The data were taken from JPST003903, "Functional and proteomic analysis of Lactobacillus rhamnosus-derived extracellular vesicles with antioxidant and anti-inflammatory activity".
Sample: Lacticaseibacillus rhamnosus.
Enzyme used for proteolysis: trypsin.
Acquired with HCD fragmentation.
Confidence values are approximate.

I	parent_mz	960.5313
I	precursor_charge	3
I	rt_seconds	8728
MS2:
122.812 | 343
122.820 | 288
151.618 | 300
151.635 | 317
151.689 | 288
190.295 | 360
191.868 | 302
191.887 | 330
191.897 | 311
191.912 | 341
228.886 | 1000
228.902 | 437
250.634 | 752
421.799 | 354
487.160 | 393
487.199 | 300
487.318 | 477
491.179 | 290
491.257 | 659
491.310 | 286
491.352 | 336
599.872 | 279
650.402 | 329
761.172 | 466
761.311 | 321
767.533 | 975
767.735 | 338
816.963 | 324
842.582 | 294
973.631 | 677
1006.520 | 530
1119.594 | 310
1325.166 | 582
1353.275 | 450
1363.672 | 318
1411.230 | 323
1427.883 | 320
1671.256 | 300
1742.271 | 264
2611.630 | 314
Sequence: (tmt)-K(tmt)LAAMPQTAFDQLTATGTLAESR (strong, 90%)
Modified residues: a TMT 6/10/11-plex tag on the N-terminus and a TMT 6/10/11-plex tag on K1 | Elemental formula: C120[13C]8H213N31[15N]2O39S | Intensity explained: 22% | Bonds covered: 7 of 22 | Residues the ladder does not order: K1-A4, P6-Q7, A9-D11, T14-R23
Peak assignments: 421.799: b4 2+; 487.318: b5 2+; 599.872: b7 2+; 650.402: b8 2+; 816.963: b11 2+; 842.582: b4; 973.631: b5; 1006.520: y10; 1119.594: y11